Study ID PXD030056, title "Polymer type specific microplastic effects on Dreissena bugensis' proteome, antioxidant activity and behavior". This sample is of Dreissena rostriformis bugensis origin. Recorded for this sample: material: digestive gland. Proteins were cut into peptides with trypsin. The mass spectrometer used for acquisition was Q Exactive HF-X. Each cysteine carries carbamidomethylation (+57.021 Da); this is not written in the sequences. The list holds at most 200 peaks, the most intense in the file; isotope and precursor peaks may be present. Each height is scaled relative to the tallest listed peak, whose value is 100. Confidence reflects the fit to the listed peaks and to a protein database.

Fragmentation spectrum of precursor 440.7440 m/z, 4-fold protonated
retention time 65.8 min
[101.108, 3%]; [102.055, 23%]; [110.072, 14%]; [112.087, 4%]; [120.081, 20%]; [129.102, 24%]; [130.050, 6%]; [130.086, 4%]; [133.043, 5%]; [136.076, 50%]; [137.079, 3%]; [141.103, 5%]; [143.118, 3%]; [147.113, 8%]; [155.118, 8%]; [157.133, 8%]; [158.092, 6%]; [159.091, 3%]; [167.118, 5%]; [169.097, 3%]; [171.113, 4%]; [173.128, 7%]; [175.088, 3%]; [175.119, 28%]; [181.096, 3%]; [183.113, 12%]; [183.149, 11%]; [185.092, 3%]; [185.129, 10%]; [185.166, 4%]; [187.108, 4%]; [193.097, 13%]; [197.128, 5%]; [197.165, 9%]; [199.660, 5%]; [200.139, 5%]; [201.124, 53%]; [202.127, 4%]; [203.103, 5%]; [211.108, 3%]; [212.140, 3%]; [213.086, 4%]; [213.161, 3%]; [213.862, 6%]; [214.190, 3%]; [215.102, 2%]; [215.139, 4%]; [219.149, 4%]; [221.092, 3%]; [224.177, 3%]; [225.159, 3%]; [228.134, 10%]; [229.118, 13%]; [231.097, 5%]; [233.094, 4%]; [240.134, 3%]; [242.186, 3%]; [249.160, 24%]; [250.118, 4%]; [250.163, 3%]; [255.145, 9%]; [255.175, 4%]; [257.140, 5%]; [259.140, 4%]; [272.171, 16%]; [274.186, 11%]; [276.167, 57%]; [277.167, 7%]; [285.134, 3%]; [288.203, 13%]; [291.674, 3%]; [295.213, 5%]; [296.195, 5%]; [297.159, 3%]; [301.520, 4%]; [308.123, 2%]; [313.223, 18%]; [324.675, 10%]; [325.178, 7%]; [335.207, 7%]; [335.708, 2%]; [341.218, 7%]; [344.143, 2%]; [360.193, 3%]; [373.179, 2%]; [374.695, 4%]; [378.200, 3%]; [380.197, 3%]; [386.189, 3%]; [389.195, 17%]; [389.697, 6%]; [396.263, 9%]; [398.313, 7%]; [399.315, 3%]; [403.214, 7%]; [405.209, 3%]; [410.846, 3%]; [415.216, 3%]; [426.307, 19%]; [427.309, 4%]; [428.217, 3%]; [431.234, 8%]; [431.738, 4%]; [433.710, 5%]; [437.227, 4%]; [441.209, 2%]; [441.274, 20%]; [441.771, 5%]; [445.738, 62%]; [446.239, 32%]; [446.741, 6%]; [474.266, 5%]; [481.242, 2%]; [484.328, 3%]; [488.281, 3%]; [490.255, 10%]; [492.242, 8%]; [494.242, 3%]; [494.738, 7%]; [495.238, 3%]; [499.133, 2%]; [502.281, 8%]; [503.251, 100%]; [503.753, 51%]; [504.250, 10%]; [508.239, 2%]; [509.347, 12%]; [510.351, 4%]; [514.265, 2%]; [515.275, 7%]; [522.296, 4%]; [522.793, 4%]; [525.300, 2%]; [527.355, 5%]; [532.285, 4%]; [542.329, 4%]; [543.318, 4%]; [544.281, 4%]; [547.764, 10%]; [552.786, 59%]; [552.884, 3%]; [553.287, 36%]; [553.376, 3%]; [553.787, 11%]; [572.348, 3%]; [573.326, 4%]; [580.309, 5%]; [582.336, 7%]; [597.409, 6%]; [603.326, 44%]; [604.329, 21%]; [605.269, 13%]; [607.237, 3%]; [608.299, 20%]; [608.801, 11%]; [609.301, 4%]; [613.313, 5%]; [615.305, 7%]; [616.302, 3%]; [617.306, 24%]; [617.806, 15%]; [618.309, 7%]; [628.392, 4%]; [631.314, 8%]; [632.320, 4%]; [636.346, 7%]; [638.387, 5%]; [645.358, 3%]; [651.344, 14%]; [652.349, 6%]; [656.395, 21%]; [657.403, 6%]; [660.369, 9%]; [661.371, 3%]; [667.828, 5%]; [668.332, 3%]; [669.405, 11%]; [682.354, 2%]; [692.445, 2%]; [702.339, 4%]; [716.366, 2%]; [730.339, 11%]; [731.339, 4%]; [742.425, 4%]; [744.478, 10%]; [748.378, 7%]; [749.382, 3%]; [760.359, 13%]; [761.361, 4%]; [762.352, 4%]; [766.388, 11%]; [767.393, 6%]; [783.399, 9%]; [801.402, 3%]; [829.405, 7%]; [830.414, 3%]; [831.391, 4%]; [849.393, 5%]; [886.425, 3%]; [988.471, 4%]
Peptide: KLAITEVDLERSETR (confidence 99%)
Modified residues: none; Chemical formula: C74H130N22O27; Calculated monoisotopic mass: 1758.9476 Da; Matched intensity: 53%; Order taken from the database: K1-L2
Assignments:
| m/z | ion |
|---|---|
| 175.119 | y1 |
| 276.167 | y2 |
| 405.209 | y3 |
| 492.242 | y4 |
| 324.675 | y5^2+ |
| 389.195 | y6^2+ |
| 445.738 | y7^2+ |
| 503.251 | y8^2+ |
| 552.786 | y9^2+ |
| 617.306 | y10^2+ |
| 667.828 | y11^2+ |
| 242.186 | b2 |
| 313.223 | b3 |
| 426.307 | b4 |
| 527.355 | b5 |
| 656.395 | b6 |
| 158.092 | y1-NH3 |
| 259.140 | y2-NH3 |
| 631.314 | y5-NH3 |
| 760.359 | y6-NH3 |
| 437.227 | y7-NH3^2+ |
| 988.471 | y8-NH3 |
| 494.242 | y8-H2O^2+ |
| 494.738 | y8-NH3^2+ |
| 608.299 | y10-H2O^2+ |
| 224.177 | b2-H2O |
| 225.159 | b2-NH3 |
| 295.213 | b3-H2O |
| 296.195 | b3-NH3 |
| 509.347 | b5-H2O |
| 255.175 | b5-H2O^2+ |
| 638.387 | b6-H2O |
| 101.108 | a1 |
| 214.190 | a2 |
| 398.313 | a4 |
| 157.133 | LA-CO internal |
| 185.129 | LA internal |
| 187.108 | VD-CO internal |
| 197.128 | IT-H2O internal |
| 201.124 | EV-CO internal |
| 203.103 | TE-CO internal |
| 211.108 | EV-H2O internal |
| 213.086 | TE-H2O internal |
| 215.102 | VD internal |
| 215.139 | IT internal |
| 229.118 | EV internal |
| 231.097 | TE internal |
| 344.143 | EVD internal |
| 415.216 | AITE internal |
| 514.265 | DLER internal |
| 102.055 | E immonium |
| 112.087 | R-NH3 immonium |
| 202.127 | EV-CO internal isotope |
| 277.167 | y2 isotope |
| 325.178 | y5^2+ isotope |
| 389.697 | y6^2+ isotope |
| 399.315 | a4 isotope |
| 427.309 | b4 isotope |
| 446.239 | y7^2+ isotope |
| 446.741 | y7^2+ 2nd isotope |
| 495.238 | y8-NH3^2+ isotope |
| 503.753 | y8^2+ isotope |
| 504.250 | y8^2+ 2nd isotope |
| 510.351 | b5-H2O isotope |
| 553.287 | y9^2+ isotope |
| 553.787 | y9^2+ 2nd isotope |
| 608.801 | y10-H2O^2+ isotope |
| 609.301 | y10-H2O^2+ 2nd isotope |
| 617.806 | y10^2+ isotope |
| 618.309 | y10^2+ 2nd isotope |
| 632.320 | y5-NH3 isotope |
| 657.403 | b6 isotope |
| 668.332 | y11^2+ isotope |
| 761.361 | y6-NH3 isotope |